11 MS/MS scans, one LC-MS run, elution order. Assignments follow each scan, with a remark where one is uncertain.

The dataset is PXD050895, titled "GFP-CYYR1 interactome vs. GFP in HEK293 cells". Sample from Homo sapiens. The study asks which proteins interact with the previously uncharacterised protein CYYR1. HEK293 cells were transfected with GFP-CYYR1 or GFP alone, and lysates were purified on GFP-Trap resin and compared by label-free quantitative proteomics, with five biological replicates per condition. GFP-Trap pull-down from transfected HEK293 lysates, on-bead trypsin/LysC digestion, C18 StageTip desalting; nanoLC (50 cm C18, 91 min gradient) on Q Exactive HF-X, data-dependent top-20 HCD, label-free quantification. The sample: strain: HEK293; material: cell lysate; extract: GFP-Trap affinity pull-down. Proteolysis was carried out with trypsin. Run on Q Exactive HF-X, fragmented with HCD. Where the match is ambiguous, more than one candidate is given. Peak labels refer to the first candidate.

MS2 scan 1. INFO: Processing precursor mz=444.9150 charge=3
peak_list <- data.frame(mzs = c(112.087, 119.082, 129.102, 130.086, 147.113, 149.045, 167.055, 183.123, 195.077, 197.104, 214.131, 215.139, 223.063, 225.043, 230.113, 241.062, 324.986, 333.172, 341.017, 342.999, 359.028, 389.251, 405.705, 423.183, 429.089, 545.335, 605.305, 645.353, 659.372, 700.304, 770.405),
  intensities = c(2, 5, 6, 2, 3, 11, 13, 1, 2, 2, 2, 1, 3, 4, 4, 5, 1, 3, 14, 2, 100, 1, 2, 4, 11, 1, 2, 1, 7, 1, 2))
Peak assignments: y1 +K (147.113) | y3 +NK (389.251) | y1-H2O (129.102) | y1-NH3 (130.086) | b6-H2O (700.304) | R-NH3 immonium (112.087)
Matches: {"EM[Oxidation]VRADLINKK": "60%"}
Observed mass: 1331.723 Da

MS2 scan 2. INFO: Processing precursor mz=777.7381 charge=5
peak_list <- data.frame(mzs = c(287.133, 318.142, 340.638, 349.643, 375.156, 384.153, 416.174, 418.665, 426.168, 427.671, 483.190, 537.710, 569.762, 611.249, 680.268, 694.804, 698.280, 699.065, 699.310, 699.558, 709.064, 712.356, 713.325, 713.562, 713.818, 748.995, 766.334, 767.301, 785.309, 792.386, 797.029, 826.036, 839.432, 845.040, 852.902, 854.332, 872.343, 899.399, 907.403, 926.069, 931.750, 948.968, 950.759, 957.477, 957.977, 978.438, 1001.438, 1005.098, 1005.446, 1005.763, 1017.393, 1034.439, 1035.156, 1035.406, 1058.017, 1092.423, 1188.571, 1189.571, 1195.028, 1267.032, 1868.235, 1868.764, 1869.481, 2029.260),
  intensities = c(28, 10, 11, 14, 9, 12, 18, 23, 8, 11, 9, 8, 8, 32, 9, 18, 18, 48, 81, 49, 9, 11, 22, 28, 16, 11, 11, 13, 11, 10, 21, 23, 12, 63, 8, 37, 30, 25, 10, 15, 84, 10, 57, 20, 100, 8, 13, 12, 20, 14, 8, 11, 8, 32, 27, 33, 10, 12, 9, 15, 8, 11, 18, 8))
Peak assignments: y12++ (569.762) | y20++ (1001.438) | y22+++ +GW (748.995) | y24++ +GS (1195.028) | y24+++ (797.029) | y25+++ +S (826.036) | y26++ +G (1267.032) | y26+++ (845.040) | y27+++ +Y (899.399) | y28+++ +P (931.750) | y29+++ +G (950.759) | y30+++ +Y (1005.098) | b5 (426.168) | b6 +G (483.190) | b7 +Q (611.249) | b8 +S (698.280) | b8++ (349.643) | b9 +S (785.309) | b10 +S (872.343) | b11 +Y (1035.406) | b12 +G (1092.423) | b8-H2O (680.268) | b8-H2O++ (340.638) | b9-H2O (767.301) | b9-H2O++ (384.153) | b10-H2O (854.332) | b10-H2O++ (427.671) | b11-H2O (1017.393) | b12-H2O++ (537.710) | internal YGP (318.142)
Matches: {"HGSGSGQSSSYGPYGSGSGWSSSRGPYESGSGHSSGLGHR": "90%"}
Calculated monoisotopic mass: 3883.6555 Da | Precursor error: -0.4 ppm | Observed mass: 3883.654 Da
Looks chimeric with: SQAEPLSGNKEPLADTSSNQQK/3 at m/z 777.05, with b3 (287.133) | b4 (416.174) | y8 (907.403) | y9 (978.438) | y11 (1188.571)

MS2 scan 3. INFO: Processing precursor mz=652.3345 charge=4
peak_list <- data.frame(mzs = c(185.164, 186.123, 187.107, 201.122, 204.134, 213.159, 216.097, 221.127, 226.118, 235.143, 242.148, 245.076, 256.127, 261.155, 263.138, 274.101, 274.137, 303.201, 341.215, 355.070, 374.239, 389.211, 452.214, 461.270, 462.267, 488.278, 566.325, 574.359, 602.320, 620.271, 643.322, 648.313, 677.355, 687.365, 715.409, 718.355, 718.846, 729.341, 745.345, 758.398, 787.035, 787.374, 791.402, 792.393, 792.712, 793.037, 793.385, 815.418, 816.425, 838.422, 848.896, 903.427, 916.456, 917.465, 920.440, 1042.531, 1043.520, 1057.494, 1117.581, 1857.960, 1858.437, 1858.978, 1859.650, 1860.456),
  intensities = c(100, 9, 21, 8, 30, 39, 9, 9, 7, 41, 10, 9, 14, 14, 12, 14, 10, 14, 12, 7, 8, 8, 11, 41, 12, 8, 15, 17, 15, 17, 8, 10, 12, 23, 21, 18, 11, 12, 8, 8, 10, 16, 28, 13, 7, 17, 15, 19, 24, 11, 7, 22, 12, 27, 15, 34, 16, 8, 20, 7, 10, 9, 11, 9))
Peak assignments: y2 +GK (204.134) | y3 +V (303.201) | y4 +A (374.239) | y5 +S (461.270) | y6 +I (574.359) | y7 +C (677.355) | y8 +N (791.402) | y9 +E (920.440) | b2 +VI (213.159) | b3 +Q (341.215) | y2-H2O (186.123) | y2-NH3 (187.107) | y9-NH3 (903.427) | y9-NH3++ (452.214) | a2 (185.164) | internal SAD (274.101)
Matches: {"VIQSADSKTKENVNATENCISAVGK": "90%"}
Calculated monoisotopic mass: 2605.3017 Da | Precursor error: +2.7 ppm | Observed mass: 2605.309 Da

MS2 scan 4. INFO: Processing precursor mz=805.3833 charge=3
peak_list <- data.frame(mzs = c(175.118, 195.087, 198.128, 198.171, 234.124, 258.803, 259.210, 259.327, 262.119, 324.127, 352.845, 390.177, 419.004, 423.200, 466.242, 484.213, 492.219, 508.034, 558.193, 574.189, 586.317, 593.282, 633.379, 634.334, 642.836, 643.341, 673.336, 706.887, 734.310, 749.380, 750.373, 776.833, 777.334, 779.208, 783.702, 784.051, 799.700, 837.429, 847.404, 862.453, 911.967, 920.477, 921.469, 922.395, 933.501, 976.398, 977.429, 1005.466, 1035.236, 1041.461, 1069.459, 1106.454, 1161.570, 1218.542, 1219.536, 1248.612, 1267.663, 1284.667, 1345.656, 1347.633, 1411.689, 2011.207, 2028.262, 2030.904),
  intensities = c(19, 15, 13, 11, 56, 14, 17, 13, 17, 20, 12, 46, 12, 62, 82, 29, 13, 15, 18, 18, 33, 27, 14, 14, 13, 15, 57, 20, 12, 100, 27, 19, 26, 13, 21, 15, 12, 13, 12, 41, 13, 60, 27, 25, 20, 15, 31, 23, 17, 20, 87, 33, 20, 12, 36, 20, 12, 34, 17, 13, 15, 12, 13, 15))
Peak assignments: y6 (593.282) | y8 +GV (749.380) | y9 +I (862.453) | y10 +A (933.501) | y13 +GGN (1161.570) | y14 +S (1248.612) | y15 +P (1345.656) | y15++ (673.336) | b6 (734.310) | b8 +TS (922.395) | b9 +F (1069.459) | b15++ (776.833) | a9 (1041.461) | p-NH3+++ (799.700) | internal PSGGNA (484.213) | b15++ isotope (777.334)
Matches: {"VSRM[Oxidation]EDTSFPSGGNAIGVNSASSK": "90%"}
Calculated monoisotopic mass: 2413.1180 Da | Precursor error: +4.2 ppm | Observed mass: 2413.128 Da

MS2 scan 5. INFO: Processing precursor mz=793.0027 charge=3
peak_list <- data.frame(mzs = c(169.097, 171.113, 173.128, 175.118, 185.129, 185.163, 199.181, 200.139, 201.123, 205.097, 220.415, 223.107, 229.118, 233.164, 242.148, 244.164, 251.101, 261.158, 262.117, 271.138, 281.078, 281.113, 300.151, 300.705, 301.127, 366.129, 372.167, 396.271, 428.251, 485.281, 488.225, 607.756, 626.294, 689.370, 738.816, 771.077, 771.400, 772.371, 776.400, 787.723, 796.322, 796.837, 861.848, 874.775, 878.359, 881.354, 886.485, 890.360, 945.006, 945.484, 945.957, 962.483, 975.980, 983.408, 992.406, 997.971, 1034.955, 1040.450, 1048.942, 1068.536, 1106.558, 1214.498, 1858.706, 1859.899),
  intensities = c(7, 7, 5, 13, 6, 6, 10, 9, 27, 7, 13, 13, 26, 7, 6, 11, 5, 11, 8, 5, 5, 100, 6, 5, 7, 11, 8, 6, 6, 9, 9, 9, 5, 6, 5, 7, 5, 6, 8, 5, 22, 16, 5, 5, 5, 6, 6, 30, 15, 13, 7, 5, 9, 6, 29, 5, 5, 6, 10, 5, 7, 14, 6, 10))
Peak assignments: y2 +FD (281.113) | b2 +VE (229.118) | b3 +A (300.151) | b4 +K (428.251) | b13++ (738.816) | b14++ +D (796.322) | b15++ +M (861.848) | b16++ +G (890.360) | b18++ +FG (992.406) | b19++ +L (1048.942) | b16-H2O++ (881.354) | b18-H2O++ (983.408) | b19-NH3++ (1040.450) | a2 (201.123) | internal GL (171.113) | internal AK (200.139) | internal GF (205.097) | internal LF-CO (233.164) | internal LF (261.158) | internal GFG (262.117)
Matches: {"VEAKKEESEESDDDMGFGLFD": "90%"}
Calculated monoisotopic mass: 2375.9951 Da | Precursor error: -3.7 ppm | Observed mass: 2375.986 Da

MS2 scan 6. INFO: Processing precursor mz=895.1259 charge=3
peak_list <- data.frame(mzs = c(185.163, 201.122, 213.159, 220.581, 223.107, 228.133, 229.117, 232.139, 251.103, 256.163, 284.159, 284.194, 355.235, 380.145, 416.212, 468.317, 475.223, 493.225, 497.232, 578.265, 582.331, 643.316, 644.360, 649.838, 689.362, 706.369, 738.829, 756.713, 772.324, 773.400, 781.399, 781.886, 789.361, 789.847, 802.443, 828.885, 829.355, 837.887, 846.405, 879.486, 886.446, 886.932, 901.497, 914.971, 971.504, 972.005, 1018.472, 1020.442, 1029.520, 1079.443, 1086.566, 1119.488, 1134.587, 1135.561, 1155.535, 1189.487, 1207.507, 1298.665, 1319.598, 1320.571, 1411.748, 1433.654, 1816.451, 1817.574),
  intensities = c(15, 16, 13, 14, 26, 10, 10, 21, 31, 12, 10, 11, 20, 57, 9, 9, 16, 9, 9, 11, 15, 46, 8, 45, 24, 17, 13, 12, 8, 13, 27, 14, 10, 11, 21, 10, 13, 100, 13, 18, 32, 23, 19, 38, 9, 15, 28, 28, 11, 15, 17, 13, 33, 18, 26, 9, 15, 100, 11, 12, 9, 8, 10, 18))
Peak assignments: y2 +GR (232.139) | y13++ (781.399) | y16++ +GPL (914.971) | y17++ +L (971.504) | y20++ +PND (1134.587) | b4 (416.212) | b3-H2O (284.159) | b13-H2O (1298.665) | y17++ isotope (972.005)
Matches: {"TSLNPNDLGPLPPGWEERIHLDGR": "60%"}
Observed mass: 2682.356 Da

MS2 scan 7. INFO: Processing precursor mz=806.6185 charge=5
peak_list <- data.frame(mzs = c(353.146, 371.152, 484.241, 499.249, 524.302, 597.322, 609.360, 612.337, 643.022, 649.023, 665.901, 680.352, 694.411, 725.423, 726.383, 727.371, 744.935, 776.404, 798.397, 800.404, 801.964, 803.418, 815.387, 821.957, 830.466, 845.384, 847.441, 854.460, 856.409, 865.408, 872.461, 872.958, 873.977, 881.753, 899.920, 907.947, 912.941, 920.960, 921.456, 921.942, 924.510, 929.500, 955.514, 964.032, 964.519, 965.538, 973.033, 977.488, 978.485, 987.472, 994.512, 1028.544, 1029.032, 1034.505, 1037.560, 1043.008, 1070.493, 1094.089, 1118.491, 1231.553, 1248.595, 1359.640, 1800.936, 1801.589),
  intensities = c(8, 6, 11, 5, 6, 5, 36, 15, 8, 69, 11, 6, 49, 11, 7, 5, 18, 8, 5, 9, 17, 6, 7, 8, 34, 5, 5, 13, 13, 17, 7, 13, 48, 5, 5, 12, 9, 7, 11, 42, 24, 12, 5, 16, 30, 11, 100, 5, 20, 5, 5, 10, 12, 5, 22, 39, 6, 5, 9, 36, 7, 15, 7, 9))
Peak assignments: y10++ (524.302) | y12++ +GL (609.360) | y13++ +I (665.901) | y14++ +G (694.411) | y15++ +T (744.935) | y16++ +N (801.964) | y17++ +G (830.466) | y18++ +S (873.977) | y19++ +T (924.510) | y20++ +P (973.033) | y20+++ (649.023) | y21++ +E (1037.560) | y22++ +I (1094.089) | b7 (845.384) | b10 +DGT (1118.491) | b11 +L (1231.553) | b12 +K (1359.640) | b16++ (865.408) | b17++ +I (921.942) | b18++ +I (978.485) | b19++ +E (1043.008) | y17-NH3++ (821.957) | y20-H2O++ (964.032) | y20-NH3++ (964.519) | y21-H2O++ (1028.544) | y21-NH3++ (1029.032) | b16-H2O++ (856.409) | b17-H2O++ (912.941) | b19-NH3++ (1034.505) | internal PGDTI (484.241) | internal PGDTII (597.322)
Matches: {"MIEDAERDGTLKPGDTIIEPTSGNTGIGLALAAAVRGYR": "90%"}
Calculated monoisotopic mass: 4028.0637 Da | Precursor error: -1.9 ppm | Observed mass: 4028.056 Da

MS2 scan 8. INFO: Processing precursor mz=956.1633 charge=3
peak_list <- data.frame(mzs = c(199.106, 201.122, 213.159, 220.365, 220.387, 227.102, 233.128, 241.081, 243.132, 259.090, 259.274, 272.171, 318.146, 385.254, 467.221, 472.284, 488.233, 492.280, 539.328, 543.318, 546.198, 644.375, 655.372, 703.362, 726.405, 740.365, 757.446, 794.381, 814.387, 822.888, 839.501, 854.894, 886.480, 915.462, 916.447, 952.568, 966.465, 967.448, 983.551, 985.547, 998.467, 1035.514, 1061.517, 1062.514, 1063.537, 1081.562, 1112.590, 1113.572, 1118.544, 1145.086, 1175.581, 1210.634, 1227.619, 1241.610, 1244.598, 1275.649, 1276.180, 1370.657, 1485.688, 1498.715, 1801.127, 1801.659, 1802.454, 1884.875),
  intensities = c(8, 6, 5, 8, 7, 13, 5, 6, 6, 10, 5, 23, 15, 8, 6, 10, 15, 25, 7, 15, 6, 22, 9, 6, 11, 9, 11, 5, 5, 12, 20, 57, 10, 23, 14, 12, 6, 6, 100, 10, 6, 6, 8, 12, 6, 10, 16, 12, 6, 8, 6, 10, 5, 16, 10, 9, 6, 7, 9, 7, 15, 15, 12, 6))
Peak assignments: y4 (488.233) | y8 (915.462) | y9 +F (1062.514) | y20++ (1145.086) | b3 +VAM[Oxidation] (318.146) | b7 (794.381) | b13++ (740.365)
Matches: {"VAM[Oxidation]FLTDSNNIKEVLLFPAMKPEDK": "90%"}
Calculated monoisotopic mass: 2865.4656 Da | Precursor error: +0.8 ppm | Observed mass: 2865.468 Da

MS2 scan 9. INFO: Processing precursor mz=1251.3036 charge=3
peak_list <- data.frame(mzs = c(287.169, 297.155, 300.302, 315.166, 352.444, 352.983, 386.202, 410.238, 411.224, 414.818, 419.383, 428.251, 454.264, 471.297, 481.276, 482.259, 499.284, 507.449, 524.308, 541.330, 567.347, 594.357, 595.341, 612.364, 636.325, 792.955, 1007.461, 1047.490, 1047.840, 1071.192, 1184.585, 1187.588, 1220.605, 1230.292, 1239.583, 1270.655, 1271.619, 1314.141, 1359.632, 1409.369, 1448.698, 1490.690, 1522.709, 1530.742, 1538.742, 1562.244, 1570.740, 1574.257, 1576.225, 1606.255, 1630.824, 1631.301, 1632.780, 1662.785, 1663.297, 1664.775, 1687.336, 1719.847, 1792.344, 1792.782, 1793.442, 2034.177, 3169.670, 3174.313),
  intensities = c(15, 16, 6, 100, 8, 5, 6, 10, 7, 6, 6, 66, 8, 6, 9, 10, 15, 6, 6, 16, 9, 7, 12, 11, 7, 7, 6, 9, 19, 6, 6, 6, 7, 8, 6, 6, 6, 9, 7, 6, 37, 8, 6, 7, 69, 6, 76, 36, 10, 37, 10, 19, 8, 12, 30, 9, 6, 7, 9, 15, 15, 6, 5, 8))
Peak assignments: y4 (595.341) | y10 (1270.655) | y17++ (1007.461) | y20++ +QIL (1184.585) | y23++ +STA (1314.141) | y26++ +PTA (1448.698) | y28++ +PM[Oxidation] (1570.740) | y29++ +A (1606.255) | y30++ +I (1662.785) | b3 +NSL (315.166) | b4 +L (428.251) | b5 +I (541.330) | b6 +A (612.364) | y28-NH3++ (1562.244) | y30-CH4SO++ (1630.824) | b3-H2O (297.155) | b4-H2O (410.238) | b4-NH3 (411.224) | b5-NH3 (524.308) | b6-H2O (594.357) | a3 (287.169) | y30++ isotope (1663.297)
Matches: {"NSLLIAPM[Oxidation]PTASTAQILGNNESIEPYTSNIYTRR": "90%"}
Calculated monoisotopic mass: 3750.8887 Da | Precursor error: +0.1 ppm | Observed mass: 3750.889 Da

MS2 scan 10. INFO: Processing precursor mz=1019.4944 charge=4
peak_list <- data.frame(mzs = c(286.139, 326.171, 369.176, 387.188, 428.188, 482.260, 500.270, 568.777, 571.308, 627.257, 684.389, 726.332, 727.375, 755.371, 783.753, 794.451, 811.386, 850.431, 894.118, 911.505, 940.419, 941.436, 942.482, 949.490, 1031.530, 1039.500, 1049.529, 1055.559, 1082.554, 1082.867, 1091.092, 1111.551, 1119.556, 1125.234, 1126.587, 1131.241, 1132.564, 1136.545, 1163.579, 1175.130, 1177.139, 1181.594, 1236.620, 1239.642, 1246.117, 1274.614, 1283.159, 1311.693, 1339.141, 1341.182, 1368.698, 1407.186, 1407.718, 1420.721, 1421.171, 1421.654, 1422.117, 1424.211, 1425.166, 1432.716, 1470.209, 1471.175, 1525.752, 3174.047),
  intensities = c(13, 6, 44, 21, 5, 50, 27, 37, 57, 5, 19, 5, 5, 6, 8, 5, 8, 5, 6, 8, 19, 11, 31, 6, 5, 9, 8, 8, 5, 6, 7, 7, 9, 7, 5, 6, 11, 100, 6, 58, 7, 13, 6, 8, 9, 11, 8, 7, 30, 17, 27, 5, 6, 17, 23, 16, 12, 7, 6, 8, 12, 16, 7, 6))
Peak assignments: y7 (811.386) | y8 +E (940.419) | y9 +V (1039.500) | y10 +P (1136.545) | y10++ (568.777) | b7 (727.375) | b11 (1111.551) | b23++ (1181.594) | b24++ +E (1246.117) | b25++ +G (1274.614) | b26++ +E (1339.141) | b28++ +YV (1470.209) | y6-NH3++ (369.176) | y13-H2O++ (755.371) | internal VEG (286.139) | internal PDI (326.171) | internal PVEGDE (627.257)
Matches: {"SKGHGFITPADGGPDIFLHISDVEGEYVPVEGDEVTYK": "90%"}
Calculated monoisotopic mass: 4073.9535 Da | Precursor error: -1.2 ppm | Observed mass: 4073.948 Da

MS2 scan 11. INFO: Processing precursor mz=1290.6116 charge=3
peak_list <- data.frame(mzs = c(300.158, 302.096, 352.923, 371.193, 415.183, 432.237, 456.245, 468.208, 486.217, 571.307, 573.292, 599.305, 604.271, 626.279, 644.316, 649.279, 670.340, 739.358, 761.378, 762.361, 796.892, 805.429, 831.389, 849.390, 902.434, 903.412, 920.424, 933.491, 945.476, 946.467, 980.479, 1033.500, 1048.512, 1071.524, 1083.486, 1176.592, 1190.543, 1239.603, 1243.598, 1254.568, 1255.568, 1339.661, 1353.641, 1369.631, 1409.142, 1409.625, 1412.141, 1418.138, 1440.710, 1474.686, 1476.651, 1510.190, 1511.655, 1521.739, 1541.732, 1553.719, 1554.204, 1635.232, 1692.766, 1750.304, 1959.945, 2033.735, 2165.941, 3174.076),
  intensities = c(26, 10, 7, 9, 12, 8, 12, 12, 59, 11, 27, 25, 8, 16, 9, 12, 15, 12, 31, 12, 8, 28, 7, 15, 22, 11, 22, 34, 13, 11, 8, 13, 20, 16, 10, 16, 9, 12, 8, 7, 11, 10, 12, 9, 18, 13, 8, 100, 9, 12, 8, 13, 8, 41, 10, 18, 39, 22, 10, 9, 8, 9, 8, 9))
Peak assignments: y3 +WAR (432.237) | y6 +PYL (805.429) | y7 +Q (933.491) | y8 +D (1048.512) | y9 +K (1176.592) | y10 +Y (1339.661) | y10++ (670.340) | y11 +T (1440.710) | y12 +T (1541.732) | y21++ (1255.568) | y30++ (1750.304) | b3 +ALD (300.158) | b4 +A (371.193) | b5 +D (486.217) | b6 +I (599.305) | b7 +Y (762.361) | b8 +S (849.390) | b9 +A (920.424) | b10 +I (1033.500) | b5-H2O (468.208) | b8-H2O (831.389) | b9-H2O (902.434) | a6 (571.307) | internal DAD (302.096) | internal PTEK (456.245)
Matches: {"ALDADIYSAIPTEKVDGTCCYVTTYKDQPYLWAR": "90%"}
Calculated monoisotopic mass: 3868.8328 Da | Precursor error: -5.1 ppm | Observed mass: 3868.813 Da